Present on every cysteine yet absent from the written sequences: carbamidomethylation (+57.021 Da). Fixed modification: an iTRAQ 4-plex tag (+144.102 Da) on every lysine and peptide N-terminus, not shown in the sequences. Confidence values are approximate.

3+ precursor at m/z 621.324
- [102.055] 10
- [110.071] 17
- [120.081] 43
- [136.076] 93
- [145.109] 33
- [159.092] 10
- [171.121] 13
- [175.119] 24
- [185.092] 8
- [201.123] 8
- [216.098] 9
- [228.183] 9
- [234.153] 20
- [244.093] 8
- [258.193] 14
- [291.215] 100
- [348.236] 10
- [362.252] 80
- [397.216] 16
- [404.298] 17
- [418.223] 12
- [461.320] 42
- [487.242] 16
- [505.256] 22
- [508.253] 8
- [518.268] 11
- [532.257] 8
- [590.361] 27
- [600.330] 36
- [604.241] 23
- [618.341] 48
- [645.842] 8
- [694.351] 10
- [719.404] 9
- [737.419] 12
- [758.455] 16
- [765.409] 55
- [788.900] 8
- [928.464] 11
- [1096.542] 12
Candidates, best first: {"LCSLFYTNEEVAK": "99%"}
Molecular formula: C78[13C]6H132N18[15N]2O25S
Explained intensity: 72%
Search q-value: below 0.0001
Source protein: Matrin-3 (Matr3, Q8K310)
Location: 804-816
Species: Mus musculus
Measured neutral mass: 1860.950 Da
Order taken from the database: T7-N8
Fragment ions:
- [102.055] 10 imm(E)
- [110.071] 17 n/a
- [120.081] 43 imm(F)
- [136.076] 93 imm(Y)
- [145.109] 33 tag ion
- [159.092] 10 n/a
- [171.121] 13 n/a
- [175.119] 24 n/a
- [185.092] 8 n/a
- [201.123] 8 internal-SL
- [216.098] 9 internal-TN
- [228.183] 9 n/a
- [234.153] 20 n/a
- [244.093] 8 internal-NE
- [258.193] 14 b1
- [291.215] 100 y1
- [348.236] 10 n/a
- [362.252] 80 y2
- [397.216] 16 n/a
- [404.298] 17 n/a
- [418.223] 12 b2
- [461.320] 42 y3
- [487.242] 16 b3-H2O
- [505.256] 22 b3
- [508.253] 8 n/a
- [518.268] 11 n/a
- [532.257] 8 n/a
- [590.361] 27 y4
- [600.330] 36 b4-H2O
- [604.241] 23 n/a
- [618.341] 48 b4
- [645.842] 8 n/a
- [694.351] 10 n/a
- [719.404] 9 y5
- [737.419] 12 n/a
- [758.455] 16 n/a
- [765.409] 55 b5
- [788.900] 8 n/a
- [928.464] 11 b6
- [1096.542] 12 n/a

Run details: The specimen is from Mus musculus. Protein digestion was performed with trypsin. Mass spectrometer used: Q Exactive.